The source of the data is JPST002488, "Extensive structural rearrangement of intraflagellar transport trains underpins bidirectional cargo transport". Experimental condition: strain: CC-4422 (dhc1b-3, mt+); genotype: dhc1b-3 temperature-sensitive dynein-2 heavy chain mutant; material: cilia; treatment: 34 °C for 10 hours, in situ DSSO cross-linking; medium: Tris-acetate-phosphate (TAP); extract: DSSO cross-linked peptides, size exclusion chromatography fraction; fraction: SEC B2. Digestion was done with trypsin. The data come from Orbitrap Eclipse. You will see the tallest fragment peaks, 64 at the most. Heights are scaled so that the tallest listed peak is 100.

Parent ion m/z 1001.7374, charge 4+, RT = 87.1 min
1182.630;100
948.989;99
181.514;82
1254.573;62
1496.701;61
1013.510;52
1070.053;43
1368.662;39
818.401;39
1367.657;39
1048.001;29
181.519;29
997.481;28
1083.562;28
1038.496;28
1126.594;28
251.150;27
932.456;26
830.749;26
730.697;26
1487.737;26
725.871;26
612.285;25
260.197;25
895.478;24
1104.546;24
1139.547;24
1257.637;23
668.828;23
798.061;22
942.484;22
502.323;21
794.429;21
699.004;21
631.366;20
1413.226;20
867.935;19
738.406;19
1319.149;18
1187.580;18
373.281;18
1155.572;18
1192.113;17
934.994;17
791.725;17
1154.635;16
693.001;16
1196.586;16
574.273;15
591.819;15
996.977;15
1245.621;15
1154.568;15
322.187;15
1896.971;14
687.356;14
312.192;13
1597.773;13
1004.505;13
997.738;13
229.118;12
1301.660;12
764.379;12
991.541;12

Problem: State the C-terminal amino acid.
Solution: Lysine, K.

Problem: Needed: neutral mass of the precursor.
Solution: It is 4002.920 Da, since (m/z − 1.00728) × 4 gives that value.

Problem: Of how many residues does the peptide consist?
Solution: Length: 34 residues.

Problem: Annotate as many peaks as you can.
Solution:
* 260.197 = y2
* 373.281 = y3
* 502.323 = y4
* 631.366 = y5
* 794.429 = y6
* 895.478 = y7
* 1139.547 = y9
* 1254.573 = y10
* 1367.657 = y11
* 1496.701 = y12
* 251.150 = b2
* 322.187 = b3
* 612.285 = b10++
* 668.828 = b11++
* 818.401 = b14++
* 867.935 = b15++
* 932.456 = b16++
* 996.977 = b17++
* 1154.568 = b20++
* 1319.149 = b23++
* 1038.496 = b18-H2O++
* 1196.586 = b21-NH3++
* 1245.621 = b22-H2O++
* 997.481 = prec-NH3++++
* 997.738 = prec-NH3++++ iso1
* 1368.662 = y11 iso1

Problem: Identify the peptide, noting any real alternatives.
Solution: LHAYDQHLNMILGEVEETLTTVEIDDETYEEIIK
Match confidence: 99%

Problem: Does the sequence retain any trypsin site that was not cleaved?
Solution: No, none.

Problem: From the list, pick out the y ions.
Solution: y2, y3, y4, y5, y6, y7, y9, y10, y11 and y12.